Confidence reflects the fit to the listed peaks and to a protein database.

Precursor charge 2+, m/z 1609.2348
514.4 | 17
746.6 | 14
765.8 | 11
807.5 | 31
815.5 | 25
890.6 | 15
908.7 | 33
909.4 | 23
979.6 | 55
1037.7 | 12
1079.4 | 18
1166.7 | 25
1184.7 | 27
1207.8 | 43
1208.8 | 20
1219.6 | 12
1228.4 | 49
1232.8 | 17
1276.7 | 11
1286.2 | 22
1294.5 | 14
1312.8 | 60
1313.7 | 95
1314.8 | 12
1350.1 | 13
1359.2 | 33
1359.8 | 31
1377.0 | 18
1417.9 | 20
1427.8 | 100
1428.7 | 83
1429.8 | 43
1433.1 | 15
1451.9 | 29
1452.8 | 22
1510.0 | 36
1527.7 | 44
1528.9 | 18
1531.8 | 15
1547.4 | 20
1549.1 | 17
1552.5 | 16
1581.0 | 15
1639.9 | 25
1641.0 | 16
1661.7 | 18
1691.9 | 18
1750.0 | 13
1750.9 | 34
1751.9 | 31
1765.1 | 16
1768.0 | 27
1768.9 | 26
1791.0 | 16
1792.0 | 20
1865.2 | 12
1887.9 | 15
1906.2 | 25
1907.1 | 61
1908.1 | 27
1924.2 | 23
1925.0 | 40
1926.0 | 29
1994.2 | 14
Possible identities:
1) VTDADFDSKVESGVQLVDFWATWC[Carbamidomethyl]GPC[Carbamidomethyl]K (0.90)
Matched intensity: 43%
Bond coverage: 10 of 27
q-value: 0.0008
Protein: Thioredoxin (trxA, P0A0K6)
Taxon: Staphylococcus aureus
Residues whose order the peaks leave open: V1-D3, A4-E11, G13-V14, F19-A21, W23-K28
Matched peaks: 807.5 [y(6)] | 908.7 [y(7)] | 1312.8 [y(10)] | 1427.8 [y(11)] | 1639.9 [y(13)] | 1768.0 [y(14)] | 1924.2 [y(16)] | 1451.9 [y(25)++] | 1207.8 [b(11)] | 1691.9 [b(16)] | 1791.0 [b(17)] | 1906.2 [b(18)] | 890.6 [y(7)-H2O] | 1750.0 [y(14)-H2O] | 1750.9 [y(14)-NH3] | 1276.7 [b(12)-H2O] | 979.6 [y(8) or b(9)] | 1208.8 [b(11) isotope] | 1428.7 [y(11) isotope] | 1641.0 [y(13) isotope] | 1751.9 [y(14)-NH3 isotope] | 1768.9 [y(14) isotope] | 1792.0 [b(17) isotope]

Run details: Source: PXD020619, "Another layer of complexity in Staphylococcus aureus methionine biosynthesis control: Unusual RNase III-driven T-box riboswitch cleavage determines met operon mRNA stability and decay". Sample: Staphylococcus aureus subsp. aureus str. Newman. The sample: strain: Newman; material: cells; medium: chemically defined medium without methionine; treatment: methionine addition after methionine deprivation; dose: 10 mM methionine. Digest: trypsin. Fragments were measured at unit resolution, so match them within 0.5 m/z.